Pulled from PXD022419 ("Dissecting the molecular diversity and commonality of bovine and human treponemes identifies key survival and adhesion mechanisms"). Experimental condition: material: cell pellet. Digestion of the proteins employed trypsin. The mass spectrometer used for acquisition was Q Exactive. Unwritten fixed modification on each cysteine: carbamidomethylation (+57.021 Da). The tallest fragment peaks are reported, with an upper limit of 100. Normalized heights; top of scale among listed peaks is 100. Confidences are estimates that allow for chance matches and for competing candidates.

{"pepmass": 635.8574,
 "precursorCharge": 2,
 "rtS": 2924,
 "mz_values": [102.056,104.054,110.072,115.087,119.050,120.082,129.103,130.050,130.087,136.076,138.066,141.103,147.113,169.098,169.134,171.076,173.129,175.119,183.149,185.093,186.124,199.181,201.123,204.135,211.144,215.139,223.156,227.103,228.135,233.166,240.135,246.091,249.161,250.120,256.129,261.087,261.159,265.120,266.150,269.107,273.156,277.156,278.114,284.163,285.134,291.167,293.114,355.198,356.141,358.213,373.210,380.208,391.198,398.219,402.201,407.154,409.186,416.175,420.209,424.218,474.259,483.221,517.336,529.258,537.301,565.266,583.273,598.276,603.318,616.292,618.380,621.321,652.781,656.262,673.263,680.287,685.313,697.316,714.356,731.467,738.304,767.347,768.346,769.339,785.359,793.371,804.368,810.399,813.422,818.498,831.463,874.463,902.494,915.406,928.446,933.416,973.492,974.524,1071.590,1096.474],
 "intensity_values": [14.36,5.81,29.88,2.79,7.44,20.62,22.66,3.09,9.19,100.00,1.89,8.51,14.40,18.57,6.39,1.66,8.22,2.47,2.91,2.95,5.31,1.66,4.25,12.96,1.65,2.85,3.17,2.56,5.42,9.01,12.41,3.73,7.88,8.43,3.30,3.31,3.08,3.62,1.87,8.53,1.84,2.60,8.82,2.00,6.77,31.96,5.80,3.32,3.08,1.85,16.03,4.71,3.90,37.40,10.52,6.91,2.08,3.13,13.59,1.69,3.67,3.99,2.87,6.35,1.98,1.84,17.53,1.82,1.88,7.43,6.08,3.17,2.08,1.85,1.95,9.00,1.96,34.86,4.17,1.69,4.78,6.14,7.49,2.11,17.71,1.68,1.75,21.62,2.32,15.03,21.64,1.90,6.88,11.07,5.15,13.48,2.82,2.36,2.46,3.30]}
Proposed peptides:
1) ISPAAPLFTPEK - 90%
PTMs: none
Formula: C60H95N13O17
Calculated monoisotopic mass: 1269.6969 Da
Mass error: +2.6 ppm
Share of listed intensity explained: 18%
Backbone bonds with an ion: 8 of 11
Protein: Methionyl-tRNA formyltransferase (fmt, A0AAE6IT65)
Residues: 61-72
Order taken from the database: I1-S2, P3-A4, P10-E11
Explained peaks: [(102.056, "immonium E"), (120.082, "immonium F"), (129.103, "y(1)-H2O"), (130.087, "y(1)-NH3"), (147.113, "y(1)"), (173.129, "a(2)"), (201.123, "b(2)"), (355.198, "y(3)-H2O"), (373.210, "y(3)"), (474.259, "y(4)"), (537.301, "b(6)"), (603.318, "y(5)-H2O"), (621.321, "y(5)"), (831.463, "y(7)"), (902.494, "y(8)")]
Another precursor seems to contribute: LFHMSSTEYLNYESGK, 3+, precursor 635.96. Ions: y(2) 204.135, b(2) 261.159, y(3) 291.167, b(3) 398.219, y(4) 420.209, b(4) 529.258, y(5) 583.273, b(5) 616.292, y(6) 697.316, b(7) 804.368, y(7) 810.399, b(8) 933.416, b(9) 1096.474